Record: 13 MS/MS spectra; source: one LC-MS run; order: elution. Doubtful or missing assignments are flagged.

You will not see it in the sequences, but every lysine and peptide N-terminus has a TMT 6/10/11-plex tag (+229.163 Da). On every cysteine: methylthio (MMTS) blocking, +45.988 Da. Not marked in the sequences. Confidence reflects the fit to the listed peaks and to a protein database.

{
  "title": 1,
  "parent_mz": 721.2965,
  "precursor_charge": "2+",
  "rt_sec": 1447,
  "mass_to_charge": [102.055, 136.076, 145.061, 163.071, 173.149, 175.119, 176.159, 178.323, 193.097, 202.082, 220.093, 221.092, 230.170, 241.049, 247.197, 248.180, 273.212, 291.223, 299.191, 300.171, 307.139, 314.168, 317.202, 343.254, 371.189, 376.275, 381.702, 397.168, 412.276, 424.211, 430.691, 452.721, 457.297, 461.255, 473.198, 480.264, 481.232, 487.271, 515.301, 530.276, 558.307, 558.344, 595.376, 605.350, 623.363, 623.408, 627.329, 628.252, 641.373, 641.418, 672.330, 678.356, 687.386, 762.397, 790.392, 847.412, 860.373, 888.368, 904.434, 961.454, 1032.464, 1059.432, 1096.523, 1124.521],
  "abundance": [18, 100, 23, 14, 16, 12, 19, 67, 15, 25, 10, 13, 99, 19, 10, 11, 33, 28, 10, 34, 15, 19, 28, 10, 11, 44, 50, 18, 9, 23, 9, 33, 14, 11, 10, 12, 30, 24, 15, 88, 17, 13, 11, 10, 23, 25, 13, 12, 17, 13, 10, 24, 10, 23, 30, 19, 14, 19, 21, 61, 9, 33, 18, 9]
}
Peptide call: SSGS[Phospho]PYGGGYGSG (0.99)
Molecular formula: C55[13C]4H86N14[15N]O25P
Peak assignments:
136.076 → imm. Y
230.170 → cleaved tag
530.276 → b4-H3PO4
961.454 → b9-H3PO4
1059.432 → b9
790.392 → b6-H3PO4
317.202 → b1
202.082 → y3-H2O
145.061 → y2-H2O
904.434 → b8-H3PO4
888.368 → b6
847.412 → b7-H3PO4
860.373 → a6
163.071 → y2
627.329 → b5-H3PO4
628.252 → b4
461.255 → b3
220.093 → y3
1124.521 → b10-H3PO4

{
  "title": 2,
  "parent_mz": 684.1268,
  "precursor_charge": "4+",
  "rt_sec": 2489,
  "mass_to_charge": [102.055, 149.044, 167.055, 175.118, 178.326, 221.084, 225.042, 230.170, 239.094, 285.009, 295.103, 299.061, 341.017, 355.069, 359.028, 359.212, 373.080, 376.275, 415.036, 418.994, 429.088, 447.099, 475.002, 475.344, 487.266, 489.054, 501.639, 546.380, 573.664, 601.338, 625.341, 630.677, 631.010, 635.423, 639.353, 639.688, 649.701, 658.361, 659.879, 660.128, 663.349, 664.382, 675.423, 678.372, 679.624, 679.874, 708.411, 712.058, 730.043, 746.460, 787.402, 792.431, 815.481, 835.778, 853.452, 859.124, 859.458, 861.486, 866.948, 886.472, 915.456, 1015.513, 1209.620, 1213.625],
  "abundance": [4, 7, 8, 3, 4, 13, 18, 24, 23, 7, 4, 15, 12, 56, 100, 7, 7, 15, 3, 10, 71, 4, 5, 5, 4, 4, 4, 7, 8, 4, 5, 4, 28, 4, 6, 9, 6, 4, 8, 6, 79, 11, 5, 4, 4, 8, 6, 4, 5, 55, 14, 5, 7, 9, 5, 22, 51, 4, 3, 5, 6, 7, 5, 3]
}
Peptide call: ELEGEVESEQKRN[Deamidated]AEAVK (0.85) or ELEGEVESEQ[Deamidated]KRNAEAVK (0.05)
The fragments leave the site open.
Molecular formula: C108[13C]12H200N27[15N]3O41
Peak assignments (first sequence):
663.349 → b13³⁺
746.460 → y5
230.170 → cleaved tag
376.275 → y1
787.402 → b5
573.664 → y11³⁺
679.874 → precursor-NH3⁴⁺
359.212 → b1
546.380 → y3
1015.513 → b7
649.701 → y13³⁺
792.431 → y17³⁺
675.423 → y4
475.344 → y2
730.043 → b15³⁺
886.472 → b6
501.639 → y9³⁺
861.486 → y6
601.338 → b3
102.055 → imm. E
658.361 → b4
679.624 → precursor-H2O⁴⁺

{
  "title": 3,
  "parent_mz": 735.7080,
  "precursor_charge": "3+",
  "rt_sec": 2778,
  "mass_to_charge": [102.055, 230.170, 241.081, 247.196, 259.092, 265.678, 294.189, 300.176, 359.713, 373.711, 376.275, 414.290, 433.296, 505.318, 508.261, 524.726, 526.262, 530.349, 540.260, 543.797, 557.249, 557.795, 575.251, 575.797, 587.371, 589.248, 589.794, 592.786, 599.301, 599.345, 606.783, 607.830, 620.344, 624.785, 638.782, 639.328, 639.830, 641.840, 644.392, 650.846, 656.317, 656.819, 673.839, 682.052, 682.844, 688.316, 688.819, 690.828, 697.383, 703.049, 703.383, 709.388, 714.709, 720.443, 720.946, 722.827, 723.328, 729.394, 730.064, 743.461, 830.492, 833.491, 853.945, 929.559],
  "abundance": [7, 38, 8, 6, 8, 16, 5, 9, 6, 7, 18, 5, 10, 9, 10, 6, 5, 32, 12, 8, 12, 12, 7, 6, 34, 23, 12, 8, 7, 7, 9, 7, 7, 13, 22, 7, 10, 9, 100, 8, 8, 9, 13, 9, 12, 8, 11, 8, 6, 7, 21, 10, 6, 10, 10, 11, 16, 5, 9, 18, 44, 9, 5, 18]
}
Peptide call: SRGS[Phospho]FGM[Oxidation]Q[Deamidated]VVSVGGPGK (0.90)
Molecular formula: C86[13C]8H156N23[15N]2O31PS
Peak assignments:
644.392 → y5
830.492 → y7
230.170 → cleaved tag
587.371 → y4
530.349 → y3
589.248 → b8²⁺
638.782 → b9²⁺
376.275 → y1
743.461 → y6
929.559 → y8
723.328 → b11-H2O²⁺ isotope
265.678 → y3²⁺
540.260 → b8-H3PO4²⁺
682.844 → b11-H3PO4²⁺
589.794 → b9-H3PO4²⁺
688.819 → b10²⁺ isotope
722.827 → b11-H2O²⁺
639.830 → b10-H3PO4²⁺ isotope
433.296 → y2
300.176 → b4-H3PO4²⁺
688.316 → b10²⁺
639.328 → b10-H3PO4²⁺
703.049 → precursor-H3PO4³⁺
599.345 → b4-H3PO4
373.711 → b5-H3PO4²⁺
524.726 → b7²⁺
294.189 → y4²⁺

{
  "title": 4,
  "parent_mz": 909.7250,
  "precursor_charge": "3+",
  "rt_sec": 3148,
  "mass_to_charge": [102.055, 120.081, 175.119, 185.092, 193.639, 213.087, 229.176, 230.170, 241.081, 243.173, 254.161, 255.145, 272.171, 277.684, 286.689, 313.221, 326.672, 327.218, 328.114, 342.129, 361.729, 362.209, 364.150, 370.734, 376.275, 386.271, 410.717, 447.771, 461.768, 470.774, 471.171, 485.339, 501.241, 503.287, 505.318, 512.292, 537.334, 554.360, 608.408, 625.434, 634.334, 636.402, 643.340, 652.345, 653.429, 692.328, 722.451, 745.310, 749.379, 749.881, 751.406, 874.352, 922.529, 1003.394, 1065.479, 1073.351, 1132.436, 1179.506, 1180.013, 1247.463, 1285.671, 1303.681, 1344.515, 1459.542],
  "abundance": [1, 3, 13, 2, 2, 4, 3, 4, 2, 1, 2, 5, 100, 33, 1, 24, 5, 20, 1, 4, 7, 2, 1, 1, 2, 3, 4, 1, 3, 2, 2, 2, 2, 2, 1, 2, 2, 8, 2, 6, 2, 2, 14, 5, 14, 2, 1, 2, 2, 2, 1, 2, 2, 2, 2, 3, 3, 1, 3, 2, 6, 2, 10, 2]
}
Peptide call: RVSVCAETFN[Deamidated]PDEEEEDNDPR (0.95)
Molecular formula: C108[13C]4H172N29[15N]O45S2
Peak assignments:
272.171 → y2
277.684 → b3-H2O²⁺
327.218 → b4-H2O²⁺
653.429 → b4-H2O
175.119 → y1
1344.515 → y11
554.360 → b3-H2O
255.145 → y2-NH3
410.717 → b5²⁺
213.087 → int(N[Deamidated]P)
342.129 → int(PDE)
230.170 → cleaved tag
1132.436 → y9
120.081 → imm. F
386.271 → b1
745.310 → y6
254.161 → y2-H2O
471.171 → int(PDEE)
1003.394 → y8
692.328 → b10²⁺
193.639 → b1²⁺
874.352 → y7
1247.463 → y10
501.241 → y4
485.339 → b2
185.092 → int(N[Deamidated]P-CO)
1459.542 → y12
286.689 → b3²⁺
102.055 → imm. E
328.114 → int(N[Deamidated]PD)
243.173 → b2²⁺
364.150 → y6-H2O²⁺

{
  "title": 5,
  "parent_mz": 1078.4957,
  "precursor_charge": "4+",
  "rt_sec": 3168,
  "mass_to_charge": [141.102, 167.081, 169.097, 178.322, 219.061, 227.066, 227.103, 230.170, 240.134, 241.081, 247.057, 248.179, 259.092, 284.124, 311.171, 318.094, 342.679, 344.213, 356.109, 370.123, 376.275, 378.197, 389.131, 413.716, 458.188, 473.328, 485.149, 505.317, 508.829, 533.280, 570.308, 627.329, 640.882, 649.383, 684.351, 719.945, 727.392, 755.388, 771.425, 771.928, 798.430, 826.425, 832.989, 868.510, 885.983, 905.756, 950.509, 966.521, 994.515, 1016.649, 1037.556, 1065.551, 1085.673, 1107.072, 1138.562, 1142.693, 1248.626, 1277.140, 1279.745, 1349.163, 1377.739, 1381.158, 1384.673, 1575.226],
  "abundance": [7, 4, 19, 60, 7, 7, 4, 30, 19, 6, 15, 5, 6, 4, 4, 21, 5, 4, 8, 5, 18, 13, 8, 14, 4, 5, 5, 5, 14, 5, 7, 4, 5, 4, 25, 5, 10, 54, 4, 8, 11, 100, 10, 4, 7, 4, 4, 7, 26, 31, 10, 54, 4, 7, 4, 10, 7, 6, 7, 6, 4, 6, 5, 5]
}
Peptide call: GGPEGGAAPAAPCAAGSGPADT[Phospho]EM[Oxidation]EEVFDHGSPGKQ[Deamidated]K (0.90)
Molecular formula: C170[13C]12H284N44[15N]3O65PS3
Peak assignments:
826.425 → b8
1065.551 → b11
755.388 → b7
1016.649 → y5
230.170 → cleaved tag
994.515 → b10
684.351 → b6
318.094 → int(APC)
240.134 → int(AAP)
169.097 → int(AP)
376.275 → y1
247.057 → int(PC)
508.829 → y5²⁺
798.430 → a8
1037.556 → a11
1142.693 → y7-H2O
727.392 → a7
389.131 → int(AAPC)
219.061 → int(PC-CO)
570.308 → b4
1279.745 → y8-H2O
966.521 → a10
141.102 → int(AP-CO)
241.081 → int(EE-H2O)
259.092 → int(EE)
505.317 → y2
227.103 → int(PE)
1085.673 → y6-H2O
649.383 → y8²⁺
284.124 → int(GPE)
311.171 → int(AAPA)
627.329 → b5
344.213 → b2
1138.562 → y16-H3PO4²⁺
771.425 → y10-H2O²⁺

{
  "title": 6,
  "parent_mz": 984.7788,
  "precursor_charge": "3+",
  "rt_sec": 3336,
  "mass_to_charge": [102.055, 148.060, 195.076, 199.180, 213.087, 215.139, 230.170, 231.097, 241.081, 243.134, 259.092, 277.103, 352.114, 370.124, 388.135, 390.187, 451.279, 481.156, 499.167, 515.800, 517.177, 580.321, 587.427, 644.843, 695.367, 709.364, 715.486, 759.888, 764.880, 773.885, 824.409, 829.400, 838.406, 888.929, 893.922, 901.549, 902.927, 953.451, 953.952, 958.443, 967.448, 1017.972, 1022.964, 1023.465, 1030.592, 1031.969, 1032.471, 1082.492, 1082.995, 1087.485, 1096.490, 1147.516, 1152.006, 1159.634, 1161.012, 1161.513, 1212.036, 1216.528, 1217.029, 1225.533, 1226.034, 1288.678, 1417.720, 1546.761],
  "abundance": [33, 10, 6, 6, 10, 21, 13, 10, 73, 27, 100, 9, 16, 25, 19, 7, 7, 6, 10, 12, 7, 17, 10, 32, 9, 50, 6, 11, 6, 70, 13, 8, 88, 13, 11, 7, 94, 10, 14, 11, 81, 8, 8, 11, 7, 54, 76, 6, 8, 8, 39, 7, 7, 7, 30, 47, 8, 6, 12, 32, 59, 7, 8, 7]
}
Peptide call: KQGEEEEEEEEEEEEEILEE (0.99)
Molecular formula: C116[13C]8H192N24[15N]2O56
Peak assignments:
259.092 → y2-H2O
902.927 → b11²⁺
838.406 → b10²⁺
967.448 → b12²⁺
1032.471 → b13²⁺ isotope
773.885 → b9²⁺
1226.034 → b16²⁺ isotope
1031.969 → b13²⁺
709.364 → b8²⁺
1161.513 → b15²⁺ isotope
1096.490 → b14²⁺
102.055 → imm. E
1225.533 → b16²⁺
644.843 → b7²⁺
1161.012 → b15²⁺
243.134 → int(EI)
370.124 → int(EEE-H2O)
215.139 → int(EI-CO)
388.135 → int(EEE)
580.321 → b6²⁺
230.170 → cleaved tag
1217.029 → b16-NH3²⁺
515.800 → b5²⁺
1023.465 → b13-NH3²⁺
958.443 → b12-H2O²⁺
893.922 → b11-H2O²⁺
587.427 → b1
148.060 → y1
277.103 → y2
829.400 → b10-H2O²⁺
1087.485 → b14-H2O²⁺
1417.720 → b8
1022.964 → b13-H2O²⁺
1152.006 → b15-H2O²⁺
1288.678 → b7
901.549 → b4
1159.634 → b6
517.177 → int(EEEE)
390.187 → y3
451.279 → b4²⁺
1546.761 → b9
1030.592 → b5
715.486 → b2
1216.528 → b16-H2O²⁺
764.880 → b9-H2O²⁺

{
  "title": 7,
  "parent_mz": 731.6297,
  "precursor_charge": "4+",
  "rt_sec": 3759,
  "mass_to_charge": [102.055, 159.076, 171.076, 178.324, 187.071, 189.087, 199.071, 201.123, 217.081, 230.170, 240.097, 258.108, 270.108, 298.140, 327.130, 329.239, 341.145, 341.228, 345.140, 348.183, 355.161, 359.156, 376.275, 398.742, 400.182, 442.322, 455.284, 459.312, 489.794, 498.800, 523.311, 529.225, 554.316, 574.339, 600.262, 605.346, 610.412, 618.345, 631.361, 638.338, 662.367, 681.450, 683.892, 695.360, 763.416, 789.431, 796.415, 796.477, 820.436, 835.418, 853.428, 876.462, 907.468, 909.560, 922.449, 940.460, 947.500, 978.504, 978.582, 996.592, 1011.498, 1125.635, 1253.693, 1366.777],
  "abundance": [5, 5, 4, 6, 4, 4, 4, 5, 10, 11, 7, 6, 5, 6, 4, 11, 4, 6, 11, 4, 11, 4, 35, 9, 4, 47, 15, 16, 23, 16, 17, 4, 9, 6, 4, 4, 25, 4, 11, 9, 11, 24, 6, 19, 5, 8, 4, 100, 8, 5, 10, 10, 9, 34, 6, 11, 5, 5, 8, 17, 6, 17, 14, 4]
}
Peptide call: VIPAADLSEQISTAGTEASGTGN[Deamidated]M[Oxidation]K (0.99)
Molecular formula: C117[13C]8H209N29[15N]2O46S
Peak assignments:
796.477 → b6
442.322 → b2
376.275 → y1
909.560 → b7
610.412 → b4
681.450 → b5
695.360 → y4
523.311 → y2
996.592 → b8
1125.635 → b9
459.312 → y2-CH4SO
1253.693 → b10
631.361 → y4-CH4SO
345.140 → int(SEQ)
230.170 → cleaved tag
355.161 → int(PAAD)
940.460 → y7
329.239 → b1
853.428 → y6
876.462 → y7-CH4SO
217.081 → int(SE)
638.338 → y3
978.582 → b8-H2O
789.431 → y6-CH4SO
240.097 → int(EQ-H2O)
1011.498 → y8
574.339 → y3-CH4SO
922.449 → y7-H2O
258.108 → int(EQ)
201.123 → int(LS)
835.418 → y6-H2O
102.055 → imm. E
947.500 → y8-CH4SO
159.076 → int(GT)
189.087 → int(ST)
199.071 → int(SE-H2O)
348.183 → y4²⁺
359.156 → int(AGTE)
171.076 → int(ST-H2O)
327.130 → int(SEQ-H2O)
187.071 → int(AD)
1366.777 → b11

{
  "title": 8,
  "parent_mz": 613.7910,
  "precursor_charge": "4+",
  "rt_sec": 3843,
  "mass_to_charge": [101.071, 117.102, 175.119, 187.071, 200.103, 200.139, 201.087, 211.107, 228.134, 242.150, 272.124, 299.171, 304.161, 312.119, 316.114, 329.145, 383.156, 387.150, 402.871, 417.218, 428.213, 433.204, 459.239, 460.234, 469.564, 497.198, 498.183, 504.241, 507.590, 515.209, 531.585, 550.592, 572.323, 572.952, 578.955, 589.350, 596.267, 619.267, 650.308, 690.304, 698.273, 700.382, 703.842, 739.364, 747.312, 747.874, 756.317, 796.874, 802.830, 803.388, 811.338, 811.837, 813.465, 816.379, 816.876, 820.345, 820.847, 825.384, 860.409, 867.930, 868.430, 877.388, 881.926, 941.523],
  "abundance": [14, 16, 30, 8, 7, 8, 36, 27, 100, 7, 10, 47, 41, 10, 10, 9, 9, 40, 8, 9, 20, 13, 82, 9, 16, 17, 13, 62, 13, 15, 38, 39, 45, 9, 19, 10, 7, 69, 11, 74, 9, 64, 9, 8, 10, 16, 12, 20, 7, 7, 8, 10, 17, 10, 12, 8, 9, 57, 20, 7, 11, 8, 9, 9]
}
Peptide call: NDLQLQVQAEADGLADAEER + a calcium ion in place of two protons (+37.947 Da) (site open) (0.90)
Peak assignments:
228.134 → int(QV)
459.239 → b2
690.304 → y6
619.267 → y5
700.382 → b4
504.241 → y4
299.171 → int(VQA)
572.323 → b3
304.161 → y2
387.150 → int(ADAE)
201.087 → int(AE)
175.119 → y1
860.409 → y8
813.465 → b5
101.071 → imm. Q
433.204 → y3
756.317 → y14²⁺
747.312 → y14-H2O²⁺
316.114 → int(DAE)
811.837 → y15-NH3²⁺
698.273 → y13-NH3²⁺
941.523 → b6
820.847 → y15²⁺ isotope
200.139 → int(QV-CO)
187.071 → int(AD)
811.338 → y15-H2O²⁺
820.345 → y15²⁺
242.150 → int(LQ)
803.388 → y7
200.103 → int(QA)

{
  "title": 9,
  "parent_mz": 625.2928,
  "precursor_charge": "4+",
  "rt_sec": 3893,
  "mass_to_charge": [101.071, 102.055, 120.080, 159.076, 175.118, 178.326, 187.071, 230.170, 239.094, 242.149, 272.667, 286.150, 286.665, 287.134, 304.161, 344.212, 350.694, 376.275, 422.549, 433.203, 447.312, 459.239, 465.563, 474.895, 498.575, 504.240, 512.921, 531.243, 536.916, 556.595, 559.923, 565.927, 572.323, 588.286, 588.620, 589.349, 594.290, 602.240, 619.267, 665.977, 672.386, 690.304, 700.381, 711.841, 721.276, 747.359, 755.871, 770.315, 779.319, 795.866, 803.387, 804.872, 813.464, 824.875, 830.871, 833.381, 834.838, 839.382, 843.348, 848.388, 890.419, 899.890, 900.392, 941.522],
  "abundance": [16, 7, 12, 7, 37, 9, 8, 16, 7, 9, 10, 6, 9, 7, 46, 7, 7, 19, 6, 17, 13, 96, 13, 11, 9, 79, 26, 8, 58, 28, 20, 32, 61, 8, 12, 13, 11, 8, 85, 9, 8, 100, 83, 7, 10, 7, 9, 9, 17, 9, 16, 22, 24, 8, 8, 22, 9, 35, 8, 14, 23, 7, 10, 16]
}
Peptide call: NDLQLQVQSEADSLADAEER with a calcium ion in place of two protons (+37.947 Da); the site is not settled (0.90)
Peak assignments:
690.304 → y6
459.239 → b2
619.267 → y5
700.381 → b4
504.240 → y4
572.323 → b3
304.161 → y2
175.118 → y1
813.464 → b5
890.419 → y8
833.381 → precursor³⁺
779.319 → y14²⁺
433.203 → y3
941.522 → b6
101.071 → imm. Q
230.170 → cleaved tag
803.387 → y7
900.392 → y16²⁺ isotope
721.276 → y13-NH3²⁺
242.149 → int(LQ)
834.838 → y15-NH3²⁺
770.315 → y14-H2O²⁺
187.071 → int(AD)
602.240 → y5-NH3
672.386 → a4
843.348 → y15²⁺
899.890 → y16²⁺
287.134 → y2-NH3
102.055 → imm. E
159.076 → int(AD-CO)
344.212 → b1
286.150 → y2-H2O

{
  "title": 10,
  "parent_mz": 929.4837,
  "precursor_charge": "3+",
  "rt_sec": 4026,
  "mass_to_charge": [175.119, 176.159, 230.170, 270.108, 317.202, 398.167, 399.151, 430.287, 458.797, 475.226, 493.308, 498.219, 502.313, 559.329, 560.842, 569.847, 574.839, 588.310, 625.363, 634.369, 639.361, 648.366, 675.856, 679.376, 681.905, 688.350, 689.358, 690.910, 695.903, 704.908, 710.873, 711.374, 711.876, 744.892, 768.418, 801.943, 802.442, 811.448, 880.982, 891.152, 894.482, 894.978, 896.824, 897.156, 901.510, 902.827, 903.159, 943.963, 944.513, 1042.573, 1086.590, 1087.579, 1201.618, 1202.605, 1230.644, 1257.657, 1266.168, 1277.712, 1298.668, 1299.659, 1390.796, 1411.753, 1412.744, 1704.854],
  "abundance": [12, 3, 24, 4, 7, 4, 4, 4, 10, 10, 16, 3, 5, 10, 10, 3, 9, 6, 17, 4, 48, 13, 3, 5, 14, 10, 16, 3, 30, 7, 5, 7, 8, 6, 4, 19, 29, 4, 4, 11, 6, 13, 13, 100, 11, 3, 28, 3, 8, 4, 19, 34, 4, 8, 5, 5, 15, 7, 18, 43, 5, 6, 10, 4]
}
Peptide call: SLEKS[Phospho]YELPDGQVITIGNER (0.99)
Molecular formula: C113[13C]8H199N28[15N]2O42P
Peak assignments:
639.361 → b7-H3PO4²⁺
695.903 → b8-H3PO4²⁺
802.442 → y7
230.170 → cleaved tag
1086.590 → y10
801.943 → b10-H3PO4²⁺
1298.668 → y12
493.308 → b5-H3PO4²⁺
689.358 → y6
896.824 → precursor-H3PO4³⁺
175.119 → y1
901.510 → y8
559.329 → b3
458.797 → b4²⁺
475.226 → y4
688.350 → b7²⁺
574.839 → b6-H3PO4²⁺
317.202 → b1
1277.712 → b7-H3PO4
1411.753 → y13
588.310 → y5
894.482 → b12-H3PO4²⁺
744.892 → b8²⁺
1390.796 → b8-H3PO4
398.167 → int(PDGQ)
430.287 → b2
1201.618 → y11
270.108 → int(PDG)

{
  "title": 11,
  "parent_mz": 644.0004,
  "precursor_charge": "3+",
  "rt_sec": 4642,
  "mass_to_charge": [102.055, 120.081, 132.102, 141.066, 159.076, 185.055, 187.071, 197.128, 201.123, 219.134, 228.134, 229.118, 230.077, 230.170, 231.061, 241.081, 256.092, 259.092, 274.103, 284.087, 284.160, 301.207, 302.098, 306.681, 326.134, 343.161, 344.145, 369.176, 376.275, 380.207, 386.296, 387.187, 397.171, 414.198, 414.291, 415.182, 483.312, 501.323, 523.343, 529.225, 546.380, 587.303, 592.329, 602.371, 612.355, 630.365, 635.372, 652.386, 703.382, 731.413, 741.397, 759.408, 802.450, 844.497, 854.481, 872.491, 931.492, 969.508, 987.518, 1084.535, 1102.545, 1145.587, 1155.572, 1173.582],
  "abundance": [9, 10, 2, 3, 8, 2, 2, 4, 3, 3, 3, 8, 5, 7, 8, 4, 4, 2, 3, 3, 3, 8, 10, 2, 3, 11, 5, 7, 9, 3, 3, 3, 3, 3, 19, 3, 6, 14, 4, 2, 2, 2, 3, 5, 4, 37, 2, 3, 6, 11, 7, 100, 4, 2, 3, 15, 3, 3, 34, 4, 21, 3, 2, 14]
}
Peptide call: AISEELDN[Ammonia-loss]ALNDITSL (0.70) or another sequence or form (0.30)
Peak assignments:
759.408 → b5
630.365 → b4
987.518 → b7
414.291 → b2
872.491 → b6
501.323 → b3
731.413 → a5
343.161 → int(LND)
102.055 → imm. E
301.207 → b1
229.118 → int(LD)
230.170 → cleaved tag
741.397 → b5-H2O
483.312 → b3-H2O
230.077 → int(ND)
602.371 → a4
1084.535 → b8
612.355 → b4-H2O
241.081 → int(EE-H2O)
854.481 → b6-H2O
326.134 → int(LDN[Ammonia-loss])
201.123 → y2-H2O
386.296 → a2
228.134 → int(LN)
414.198 → int(ALND)
969.508 → b7-H2O
284.087 → int(DN[Ammonia-loss]A)
219.134 → y2
397.171 → int(LDN[Ammonia-loss]A)
1155.572 → b9
259.092 → int(EE)
844.497 → a6
132.102 → y1

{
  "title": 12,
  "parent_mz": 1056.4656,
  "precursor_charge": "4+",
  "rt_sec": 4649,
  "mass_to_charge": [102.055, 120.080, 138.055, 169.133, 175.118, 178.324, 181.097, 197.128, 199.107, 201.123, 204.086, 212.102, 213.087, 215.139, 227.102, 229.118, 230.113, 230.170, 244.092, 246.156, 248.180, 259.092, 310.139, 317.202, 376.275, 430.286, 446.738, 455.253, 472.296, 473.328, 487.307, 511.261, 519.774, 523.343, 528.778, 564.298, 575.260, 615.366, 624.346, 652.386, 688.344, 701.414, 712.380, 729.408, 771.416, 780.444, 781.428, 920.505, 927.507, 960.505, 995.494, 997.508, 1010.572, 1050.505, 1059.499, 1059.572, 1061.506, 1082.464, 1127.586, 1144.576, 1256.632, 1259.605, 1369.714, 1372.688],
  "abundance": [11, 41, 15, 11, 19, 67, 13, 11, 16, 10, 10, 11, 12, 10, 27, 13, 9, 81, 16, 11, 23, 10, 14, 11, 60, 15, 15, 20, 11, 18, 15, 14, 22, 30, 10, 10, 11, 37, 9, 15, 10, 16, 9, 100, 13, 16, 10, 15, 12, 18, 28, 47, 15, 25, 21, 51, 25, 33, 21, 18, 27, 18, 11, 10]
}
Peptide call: SLGQNPTEAELQDMINEVDADGNGTIDFPEFLT[Phospho]MMA (0.55) or SLGQNPTEAELQDMINEVDADGNGT[Phospho]IDFPEFLTMMA (0.35)
The fragments leave the site open.
Peak assignments (first sequence):
729.408 → b5
230.170 → cleaved tag
120.080 → imm. F
615.366 → b4
1256.632 → b10
1127.586 → b9
244.092 → int(ADG)
701.414 → a5
430.286 → b2
487.307 → b3
927.507 → b7
102.055 → imm. E
1369.714 → b11
317.202 → b1
712.380 → b5-NH3

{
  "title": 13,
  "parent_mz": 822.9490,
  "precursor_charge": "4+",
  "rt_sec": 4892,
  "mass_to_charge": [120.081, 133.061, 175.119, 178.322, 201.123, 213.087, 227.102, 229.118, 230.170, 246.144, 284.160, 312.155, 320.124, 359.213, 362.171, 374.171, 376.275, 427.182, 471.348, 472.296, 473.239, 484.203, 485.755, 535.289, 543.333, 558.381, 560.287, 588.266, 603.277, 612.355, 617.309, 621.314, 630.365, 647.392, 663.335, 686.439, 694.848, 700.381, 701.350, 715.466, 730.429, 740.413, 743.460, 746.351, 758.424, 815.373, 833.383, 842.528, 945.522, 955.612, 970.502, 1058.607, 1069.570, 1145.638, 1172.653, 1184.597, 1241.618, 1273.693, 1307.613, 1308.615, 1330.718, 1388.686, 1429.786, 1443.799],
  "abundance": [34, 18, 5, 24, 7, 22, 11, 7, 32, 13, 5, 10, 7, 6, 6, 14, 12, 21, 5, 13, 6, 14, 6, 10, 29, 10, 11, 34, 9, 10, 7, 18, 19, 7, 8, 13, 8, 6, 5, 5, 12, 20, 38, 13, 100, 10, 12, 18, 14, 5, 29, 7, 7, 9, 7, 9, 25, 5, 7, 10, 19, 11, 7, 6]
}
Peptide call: ELASQPDVDGFLVGGASLKPEFVDIIN (0.90)
Molecular formula: C144[13C]8H240N32[15N]2O46
Peak assignments:
758.424 → b5
120.081 → imm. F
588.266 → int(PEFVD)
230.170 → cleaved tag
970.502 → b7
543.333 → b3
1241.618 → b10
427.182 → int(PDVD)
740.413 → b5-H2O
630.365 → b4
133.061 → y1
484.203 → int(PDVDG)
374.171 → int(PEF)
472.296 → b2
246.144 → y2
730.429 → a5
1388.686 → b11
612.355 → b4-H2O
312.155 → int(PDV)
558.381 → int(SLK)
1184.597 → b9
1069.570 → b8
229.118 → y2-NH3
320.124 → int(DGF)
473.239 → int(PEFV)
359.213 → b1
362.171 → int(FVD)
701.350 → int(PEFVDI)

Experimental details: The specimen is from Mus musculus. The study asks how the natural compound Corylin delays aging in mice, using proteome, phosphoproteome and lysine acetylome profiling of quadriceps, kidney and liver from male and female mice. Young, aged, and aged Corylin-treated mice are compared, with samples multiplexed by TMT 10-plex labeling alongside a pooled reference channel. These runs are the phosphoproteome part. Recorded for this sample: strain: C57BL/6J; material: quadriceps muscle; extract: TiO2 phosphopeptide enrichment (acetyl-lysine flow-through); sex: female; mixed groups: young, aged, aged + Corylin, pooled reference. Peptides were produced with trypsin as the protease. Measurements were performed with Orbitrap Fusion Lumos as the instrument.